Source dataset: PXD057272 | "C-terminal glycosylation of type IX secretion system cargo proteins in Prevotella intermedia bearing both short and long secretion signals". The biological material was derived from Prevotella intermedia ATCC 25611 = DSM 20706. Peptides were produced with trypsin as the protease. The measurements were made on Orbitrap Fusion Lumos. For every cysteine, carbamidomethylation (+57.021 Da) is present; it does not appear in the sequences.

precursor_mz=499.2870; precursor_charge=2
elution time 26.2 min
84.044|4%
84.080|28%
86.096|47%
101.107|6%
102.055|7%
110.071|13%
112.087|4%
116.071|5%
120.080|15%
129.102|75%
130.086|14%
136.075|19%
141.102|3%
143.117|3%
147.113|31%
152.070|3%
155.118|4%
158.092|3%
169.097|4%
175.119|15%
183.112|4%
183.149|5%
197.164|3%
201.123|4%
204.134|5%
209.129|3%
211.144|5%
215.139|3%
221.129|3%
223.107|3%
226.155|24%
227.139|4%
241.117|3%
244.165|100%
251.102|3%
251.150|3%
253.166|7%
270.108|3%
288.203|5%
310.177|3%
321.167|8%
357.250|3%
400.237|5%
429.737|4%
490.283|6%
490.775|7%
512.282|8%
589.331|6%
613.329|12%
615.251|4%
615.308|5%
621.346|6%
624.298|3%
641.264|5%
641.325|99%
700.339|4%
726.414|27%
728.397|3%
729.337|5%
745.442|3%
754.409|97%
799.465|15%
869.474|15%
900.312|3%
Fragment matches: 147.113 is y1, 244.165 is y2, 357.250 is y3, 429.737 is y7^2+, 512.282 is b4, 641.325 is b5, 321.167 is b5^2+, 754.409 is b6, 129.102 is y1-18, 130.086 is y1-17, 226.155 is y2-18, 227.139 is y2-17, 624.298 is b5-17, 613.329 is a5, 726.414 is a6, 490.283 is p-18^2+, 490.775 is p-17^2+, 183.149 is internal-LP-28, 211.144 is internal-LP, 84.044 is imm(E-18), 84.080 is imm(K-17), 86.096 is imm(L/I), 101.107 is imm(K), 102.055 is imm(E), 112.087 is imm(R-17)
Peptide call: (+26)-LRSEELPK
Confidence: 0.80